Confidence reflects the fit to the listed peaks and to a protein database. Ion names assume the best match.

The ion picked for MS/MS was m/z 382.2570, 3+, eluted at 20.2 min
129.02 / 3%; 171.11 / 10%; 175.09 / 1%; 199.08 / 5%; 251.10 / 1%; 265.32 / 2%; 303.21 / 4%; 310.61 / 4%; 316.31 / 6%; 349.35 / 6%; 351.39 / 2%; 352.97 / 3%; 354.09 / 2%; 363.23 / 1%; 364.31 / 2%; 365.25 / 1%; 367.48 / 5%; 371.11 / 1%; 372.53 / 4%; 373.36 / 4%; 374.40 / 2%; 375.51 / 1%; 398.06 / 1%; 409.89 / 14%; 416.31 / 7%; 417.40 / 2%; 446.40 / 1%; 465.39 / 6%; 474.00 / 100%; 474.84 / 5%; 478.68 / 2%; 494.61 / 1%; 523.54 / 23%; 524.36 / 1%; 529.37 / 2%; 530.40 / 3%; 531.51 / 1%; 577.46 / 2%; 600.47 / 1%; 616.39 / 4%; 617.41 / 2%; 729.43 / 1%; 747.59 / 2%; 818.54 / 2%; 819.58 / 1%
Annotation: 303.21 (y2), 416.31 (y3), 409.89 (y7^2), 474.00 (y8^2), 316.31 (y8^3), 523.54 (y9^2), 349.35 (y9^3), 199.08 (b2), 616.39 (b6), 171.11 (a2), 417.40 (y3 iso1), 617.41 (b6 iso1)
Interpretation: VVKAFAILKR, secure
Modifications: none
Elemental formula: C55H97N15O11
Calculated mass: 1143.7492 Da
Mass error: -0.0 ppm
Intensity explained: 71%
Source protein: Fumarate hydratase class II (fumC, P07343)
Position in protein: 43-52
Order not fixed by the main ion series: A4-A6, K9-R10

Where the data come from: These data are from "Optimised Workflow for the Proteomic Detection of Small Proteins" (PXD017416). Material from Bacillus subtilis subsp. subtilis str. 168 was analysed. Experimental condition: strain: 168 trp+; material: cells (intracellular proteins); extract: Arg-C digest; method: LTQ Orbitrap Elite, CID. The technique used to fragment the peptides was CID. Fragment tolerance: 0.5 m/z.